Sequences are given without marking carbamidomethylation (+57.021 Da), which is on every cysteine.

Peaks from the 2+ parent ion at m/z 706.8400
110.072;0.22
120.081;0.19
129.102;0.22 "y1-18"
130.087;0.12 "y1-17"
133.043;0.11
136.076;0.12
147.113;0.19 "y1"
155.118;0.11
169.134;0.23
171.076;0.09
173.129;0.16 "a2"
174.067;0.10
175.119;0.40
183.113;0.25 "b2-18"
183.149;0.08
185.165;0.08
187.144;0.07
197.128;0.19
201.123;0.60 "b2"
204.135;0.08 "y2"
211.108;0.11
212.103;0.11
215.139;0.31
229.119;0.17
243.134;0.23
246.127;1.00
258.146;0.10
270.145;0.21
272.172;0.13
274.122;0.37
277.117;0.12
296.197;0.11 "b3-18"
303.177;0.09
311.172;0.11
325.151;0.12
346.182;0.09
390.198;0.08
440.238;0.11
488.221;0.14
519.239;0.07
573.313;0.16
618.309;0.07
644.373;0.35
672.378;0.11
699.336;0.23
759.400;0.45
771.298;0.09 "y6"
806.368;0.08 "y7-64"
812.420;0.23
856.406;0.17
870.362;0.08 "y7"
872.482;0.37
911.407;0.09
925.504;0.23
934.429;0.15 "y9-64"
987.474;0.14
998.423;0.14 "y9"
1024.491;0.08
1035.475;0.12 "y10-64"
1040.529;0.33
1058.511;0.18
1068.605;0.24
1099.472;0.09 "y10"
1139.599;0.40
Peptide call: LSLTGAVW[+31.9898]SM[+15.9949]DGK
Reliability: high, 85%
Close rivals: none in contention
PTMs: dioxidation on W8 and oxidation on M10
Theoretical neutral mass: 1411.6653 Da
Mass error: +0.1 ppm
Intensity explained: 21%
Bond coverage: 7 of 12
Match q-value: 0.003
Measured neutral mass: 1411.665 Da

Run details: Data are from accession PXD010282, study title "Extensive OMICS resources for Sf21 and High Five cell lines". Species listed for the study: Spodoptera frugiperda and Trichoplusia ni. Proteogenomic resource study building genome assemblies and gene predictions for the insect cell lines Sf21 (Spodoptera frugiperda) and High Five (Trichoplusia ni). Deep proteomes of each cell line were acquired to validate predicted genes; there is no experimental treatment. Sample conditions: strain: Sf21; material: cells; extract: tryptic peptides, high pH reversed-phase prefractionated; method: MaxQuant Andromeda peak list, HCD FTMS. Proteins were proteolysed with trypsin. Processing: isotope clusters collapsed and converted to charge 1; other peaks left as measured.